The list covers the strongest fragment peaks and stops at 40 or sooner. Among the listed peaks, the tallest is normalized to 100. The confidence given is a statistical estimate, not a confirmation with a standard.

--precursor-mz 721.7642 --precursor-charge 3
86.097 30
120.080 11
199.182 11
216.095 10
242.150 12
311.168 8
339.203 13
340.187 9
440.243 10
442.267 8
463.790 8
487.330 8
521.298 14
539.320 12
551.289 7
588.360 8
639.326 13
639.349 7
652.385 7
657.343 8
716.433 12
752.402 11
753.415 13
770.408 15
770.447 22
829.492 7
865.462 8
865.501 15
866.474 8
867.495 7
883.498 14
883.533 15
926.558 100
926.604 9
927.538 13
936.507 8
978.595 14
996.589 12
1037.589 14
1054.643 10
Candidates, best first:
1) QISQSILLLLQPLQTVIQK - 90%
Modifications: none | Formula: C99H175N25O28 | Monoisotopic mass: 2162.3038 Da | Mass error: -15.3 ppm | Matched intensity: 62% | Cleavages seen: 8 of 18 | Source protein: Glomulin (GLMN, Q92990) | Position in protein: 117-135 | Species: Homo sapiens | Residues whose order the peaks leave open: Q1-I2, S3-L7, P12-L13, Q14-T15, V16-K19
What each peak is: 86.097 is L/I immonium, 242.150 is b2, 311.168 is b3-H2O, 339.203 is int. LQP, 442.267 is int. QSIL, 463.790 is y8++, 487.330 is y4, 539.320 is int. PLQTV, 639.349 is b6-H2O, 716.433 is y6, 753.415 is b7-NH3, 770.447 is b7, 865.501 is b8-H2O, 883.533 is b8, 926.558 is y8, 978.595 is b9-H2O, 996.589 is b9, 1037.589 is y9-NH3, 1054.643 is y9

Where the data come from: The sample derives from Homo sapiens. Tryptic digest of 4 µg cell lysate injected directly onto a 2 m, 100 µm i.d. monolithic silica C18 capillary column; 8 h gradient at 500 nL/min; TripleTOF 5600. The sample: strain: 201B7 induced pluripotent stem cell line (passage 32); material: cell lysate tryptic digest. Digestion enzyme: trypsin. The measurements were made on TripleTOF 5600.